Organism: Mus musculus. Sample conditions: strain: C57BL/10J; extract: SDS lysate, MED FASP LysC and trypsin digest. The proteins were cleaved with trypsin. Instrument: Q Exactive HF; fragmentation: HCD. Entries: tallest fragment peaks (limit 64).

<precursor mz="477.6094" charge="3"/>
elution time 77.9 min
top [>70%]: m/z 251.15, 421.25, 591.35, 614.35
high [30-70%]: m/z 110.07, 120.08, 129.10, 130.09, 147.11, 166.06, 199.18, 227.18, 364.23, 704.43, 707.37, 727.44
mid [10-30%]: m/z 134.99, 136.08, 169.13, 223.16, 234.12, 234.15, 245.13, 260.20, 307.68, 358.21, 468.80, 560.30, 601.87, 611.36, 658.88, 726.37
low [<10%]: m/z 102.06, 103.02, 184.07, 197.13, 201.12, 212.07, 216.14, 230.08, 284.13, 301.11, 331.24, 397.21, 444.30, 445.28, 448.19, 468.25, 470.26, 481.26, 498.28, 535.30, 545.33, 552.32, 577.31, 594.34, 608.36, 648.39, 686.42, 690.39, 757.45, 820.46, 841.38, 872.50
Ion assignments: 147.11 y1, 260.20 y2, 331.24 y3, 445.28 y4, 560.30 y5, 707.37 y6, 820.46 y7, 545.33 y9(2+), 601.87 y10(2+), 658.88 y11(2+), 498.28 b4, 611.36 b5, 129.10 y1-H2O, 130.09 y1-NH3, 212.07 b2-NH3, 481.26 b4-NH3, 594.34 b5-NH3, 577.31 b10-H2O(2+), 301.11 int DNA, 448.19 int FDNA, 120.08 immonium F
Proposed peptides:
  NNLRILFDNAIK: 0.99
Mods: none; Share of listed intensity explained: 28%; Bond coverage: 11 of 11; Taxon: Mus musculus; Residues whose order the peaks leave open: none